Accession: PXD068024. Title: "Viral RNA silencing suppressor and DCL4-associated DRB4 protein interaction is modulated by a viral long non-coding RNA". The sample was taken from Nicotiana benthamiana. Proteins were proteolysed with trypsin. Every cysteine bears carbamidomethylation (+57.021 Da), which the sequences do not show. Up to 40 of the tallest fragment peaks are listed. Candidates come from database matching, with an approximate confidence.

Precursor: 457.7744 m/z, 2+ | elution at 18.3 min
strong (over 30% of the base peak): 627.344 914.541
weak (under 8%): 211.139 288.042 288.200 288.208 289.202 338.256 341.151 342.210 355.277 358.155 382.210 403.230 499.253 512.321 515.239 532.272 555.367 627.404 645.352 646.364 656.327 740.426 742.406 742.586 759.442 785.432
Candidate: LRLEDLR, probability 98%
PTMs: none; Calculated monoisotopic mass: 913.5345 Da; Intensity explained: 72%; Observed mass: 913.534 Da; Order not fixed by the main ion series: L1-R2
Assigned peaks:
- y2, 288.20
- a3, 355.28
- y3, 403.23
- b4, 512.32
- y4-17, 515.24
- y4, 532.27
- b5, 627.34
- y5, 645.35
- b6, 740.43
- prec, 914.54